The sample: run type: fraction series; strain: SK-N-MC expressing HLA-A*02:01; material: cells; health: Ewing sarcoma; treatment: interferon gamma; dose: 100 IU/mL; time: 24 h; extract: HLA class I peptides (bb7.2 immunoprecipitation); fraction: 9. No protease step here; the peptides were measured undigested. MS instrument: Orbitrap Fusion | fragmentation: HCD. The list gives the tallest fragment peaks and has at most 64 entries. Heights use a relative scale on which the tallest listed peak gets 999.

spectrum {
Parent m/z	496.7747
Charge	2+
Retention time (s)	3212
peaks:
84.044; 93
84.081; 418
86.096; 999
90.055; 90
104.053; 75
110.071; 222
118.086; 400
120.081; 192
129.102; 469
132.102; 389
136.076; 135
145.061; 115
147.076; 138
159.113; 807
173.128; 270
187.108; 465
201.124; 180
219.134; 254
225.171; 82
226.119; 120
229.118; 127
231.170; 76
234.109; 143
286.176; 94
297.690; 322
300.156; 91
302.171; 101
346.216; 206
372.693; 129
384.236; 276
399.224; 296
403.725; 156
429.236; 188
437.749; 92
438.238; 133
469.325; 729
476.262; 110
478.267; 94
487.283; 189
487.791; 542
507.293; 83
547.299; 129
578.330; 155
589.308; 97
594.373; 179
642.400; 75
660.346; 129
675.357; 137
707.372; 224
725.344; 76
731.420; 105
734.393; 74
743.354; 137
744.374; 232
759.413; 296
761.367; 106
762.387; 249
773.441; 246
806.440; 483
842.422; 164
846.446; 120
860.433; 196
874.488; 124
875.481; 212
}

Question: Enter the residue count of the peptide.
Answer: 9 amino acid residues.

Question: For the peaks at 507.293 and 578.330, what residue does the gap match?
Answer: The peaks are 71.037 apart, matching alanine (A) with residue mass 71.037.

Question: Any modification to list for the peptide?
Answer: The answer is no.

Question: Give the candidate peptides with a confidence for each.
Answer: SVVEAFNKV
Reliability: 99%

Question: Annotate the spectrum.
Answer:
y1: 118.086
y4: 507.293
y5: 578.330
y6: 707.372
y7: 806.440
y7^2: 403.725
b2: 187.108
b3: 286.176
b8^2: 438.238
a2: 159.113
internal VEA: 300.156
internal VVEA: 399.224
Imm-E-H2O: 84.044
Imm-K-NH3: 84.081
Imm-F: 120.081
Likely co-fragmented peptide: RTFAAQSLV (2+, m/z 496.78): y2 231.170, b4 476.262, b5 547.299, b6 675.357, b7 762.387